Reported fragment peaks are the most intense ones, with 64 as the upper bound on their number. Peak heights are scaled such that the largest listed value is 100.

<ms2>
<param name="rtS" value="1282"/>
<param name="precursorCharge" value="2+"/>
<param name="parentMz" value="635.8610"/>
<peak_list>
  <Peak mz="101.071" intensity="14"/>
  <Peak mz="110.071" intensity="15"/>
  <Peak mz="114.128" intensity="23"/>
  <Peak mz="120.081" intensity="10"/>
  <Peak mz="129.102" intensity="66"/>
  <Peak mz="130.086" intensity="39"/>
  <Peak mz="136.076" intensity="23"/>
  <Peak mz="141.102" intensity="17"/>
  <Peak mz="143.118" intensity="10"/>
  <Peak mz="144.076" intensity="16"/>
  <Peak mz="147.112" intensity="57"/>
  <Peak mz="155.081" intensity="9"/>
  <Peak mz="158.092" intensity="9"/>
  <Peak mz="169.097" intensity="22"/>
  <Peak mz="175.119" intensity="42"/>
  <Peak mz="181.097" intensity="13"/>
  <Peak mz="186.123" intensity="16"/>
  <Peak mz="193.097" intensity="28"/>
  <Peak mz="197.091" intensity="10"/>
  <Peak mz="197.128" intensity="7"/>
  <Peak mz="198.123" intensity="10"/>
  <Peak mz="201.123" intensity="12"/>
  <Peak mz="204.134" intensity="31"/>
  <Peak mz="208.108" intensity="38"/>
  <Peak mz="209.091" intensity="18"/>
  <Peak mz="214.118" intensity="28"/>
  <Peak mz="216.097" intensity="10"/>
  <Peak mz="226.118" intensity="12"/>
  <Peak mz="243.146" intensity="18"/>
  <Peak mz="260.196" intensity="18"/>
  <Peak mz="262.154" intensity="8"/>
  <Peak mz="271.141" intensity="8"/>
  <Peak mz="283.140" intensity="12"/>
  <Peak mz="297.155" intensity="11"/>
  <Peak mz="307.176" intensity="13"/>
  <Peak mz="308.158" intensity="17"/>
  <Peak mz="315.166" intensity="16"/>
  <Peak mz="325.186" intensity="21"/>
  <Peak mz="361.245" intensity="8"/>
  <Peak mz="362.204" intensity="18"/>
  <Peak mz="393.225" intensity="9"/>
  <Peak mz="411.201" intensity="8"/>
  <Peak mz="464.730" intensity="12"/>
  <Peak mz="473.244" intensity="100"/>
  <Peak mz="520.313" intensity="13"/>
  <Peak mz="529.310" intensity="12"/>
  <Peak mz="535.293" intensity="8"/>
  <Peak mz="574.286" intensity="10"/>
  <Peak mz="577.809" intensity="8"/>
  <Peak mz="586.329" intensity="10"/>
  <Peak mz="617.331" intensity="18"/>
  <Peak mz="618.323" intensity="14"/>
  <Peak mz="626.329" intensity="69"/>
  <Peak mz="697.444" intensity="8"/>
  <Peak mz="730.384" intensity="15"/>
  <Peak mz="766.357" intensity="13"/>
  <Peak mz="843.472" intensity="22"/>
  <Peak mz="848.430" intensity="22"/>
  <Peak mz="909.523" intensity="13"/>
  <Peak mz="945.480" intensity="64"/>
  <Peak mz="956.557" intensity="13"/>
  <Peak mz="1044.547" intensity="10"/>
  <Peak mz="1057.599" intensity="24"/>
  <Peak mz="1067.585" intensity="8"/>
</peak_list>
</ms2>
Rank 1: no peptide assigned
Measured neutral mass: 1269.707 Da

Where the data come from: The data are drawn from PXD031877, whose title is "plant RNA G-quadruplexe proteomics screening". Taxonomy: Arabidopsis thaliana. Sample conditions: material: 7-day-old seedling lysate. Proteins were digested with trypsin. Recorded on Q Exactive HF-X.